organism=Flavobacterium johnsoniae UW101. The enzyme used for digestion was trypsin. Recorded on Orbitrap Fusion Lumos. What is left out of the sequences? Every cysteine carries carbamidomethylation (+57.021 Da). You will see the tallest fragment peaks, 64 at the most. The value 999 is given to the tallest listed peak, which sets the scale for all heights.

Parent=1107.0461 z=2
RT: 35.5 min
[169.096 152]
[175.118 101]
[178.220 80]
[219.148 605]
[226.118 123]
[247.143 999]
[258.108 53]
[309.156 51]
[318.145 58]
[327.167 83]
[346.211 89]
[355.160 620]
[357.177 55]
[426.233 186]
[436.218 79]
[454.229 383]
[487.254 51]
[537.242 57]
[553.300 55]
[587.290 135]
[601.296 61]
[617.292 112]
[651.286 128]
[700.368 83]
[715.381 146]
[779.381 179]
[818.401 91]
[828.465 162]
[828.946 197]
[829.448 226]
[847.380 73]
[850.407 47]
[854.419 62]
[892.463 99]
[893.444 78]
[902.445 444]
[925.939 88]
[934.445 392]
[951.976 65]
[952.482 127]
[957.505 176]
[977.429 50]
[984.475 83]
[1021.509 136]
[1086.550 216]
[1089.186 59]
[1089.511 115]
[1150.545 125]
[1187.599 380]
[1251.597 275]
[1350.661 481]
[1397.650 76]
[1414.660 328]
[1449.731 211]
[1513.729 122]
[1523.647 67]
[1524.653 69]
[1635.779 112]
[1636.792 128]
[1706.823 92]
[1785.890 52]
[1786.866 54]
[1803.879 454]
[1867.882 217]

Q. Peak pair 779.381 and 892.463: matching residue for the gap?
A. Gap: 113.082 | Match: leucine or isoleucine (L/I) | Residue mass: 113.084

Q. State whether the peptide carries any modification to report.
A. Yes. What should be reported: oxidation on M18.

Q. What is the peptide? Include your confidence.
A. VFVPAGEVYTEEIKNSQM[Oxidation]R (almost certain)

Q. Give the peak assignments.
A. {"y1": 175.118, "y4": 537.242, "y5": 651.286, "y6": 779.381, "y7": 892.463, "y8": 1021.509, "y9": 1150.545, "y10": 1251.597, "y11": 1414.660, "y12": 1513.729, "y14(2+)": 850.407, "y16": 1867.882, "y16(2+)": 934.445, "b2": 247.143, "b3": 346.211, "b7": 700.368, "y5-64": 587.290, "y6-64": 715.381, "y7-64": 828.465, "y8-64": 957.505, "y9-64": 1086.550, "y10-64": 1187.599, "y10-18(2+)": 617.292, "y11-64": 1350.661, "y12-64": 1449.731, "y14-64(2+)": 818.401, "y15-64": 1706.823, "y16-64": 1803.879, "y16-64(2+)": 902.445, "y16-17(2+)": 925.939, "a2": 219.148, "int(PAG)": 226.118, "int(AGE)": 258.108, "int(PAGE)": 355.160, "int(AGEV)": 357.177, "int(PAGEV)": 454.229}

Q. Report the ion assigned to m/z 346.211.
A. m/z: 346.211 | Ion: b3 | Description: the first 3 residues (VFV), charge 1+

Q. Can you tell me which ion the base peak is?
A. m/z 247.143 represents b2, namely the first 2 residues (VF), charge 1+.